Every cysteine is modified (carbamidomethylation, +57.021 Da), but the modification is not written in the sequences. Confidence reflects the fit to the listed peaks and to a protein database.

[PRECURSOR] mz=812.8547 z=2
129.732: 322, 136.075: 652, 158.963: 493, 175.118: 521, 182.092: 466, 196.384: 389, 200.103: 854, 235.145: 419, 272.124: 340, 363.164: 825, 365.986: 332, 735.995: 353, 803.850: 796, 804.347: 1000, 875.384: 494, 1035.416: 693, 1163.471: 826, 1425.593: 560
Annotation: parent-NH3++ (804.347); b(2) (200.103); y(9) (1163.471); b(3) (363.164); parent-H2O++ (803.850); y(8) (1035.416); immonium Y (136.075); y(11) (1425.593); y(1) (175.118); y(7) (875.384); b(2)-H2O (182.092)
First choice: QAYVQCNEDNVER (98%)
Modifications: only the fixed ones; Molecular formula: C65H101N21O26S; Calculated mass: 1623.6947 Da; Error: +0.1 ppm; Bond coverage: 6 of 12; Protein match: Cytoplasmic dynein 2 intermediate chain 1 (DYNC2I1, Q8WVS4); Residues: 530-542

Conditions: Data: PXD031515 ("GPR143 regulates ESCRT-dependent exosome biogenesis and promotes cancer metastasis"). organism=Homo sapiens. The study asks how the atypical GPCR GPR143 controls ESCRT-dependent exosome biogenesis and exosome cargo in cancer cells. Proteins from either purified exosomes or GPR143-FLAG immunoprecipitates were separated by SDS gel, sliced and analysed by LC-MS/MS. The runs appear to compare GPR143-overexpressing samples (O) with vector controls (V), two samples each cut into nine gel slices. Acquired on Q Exactive.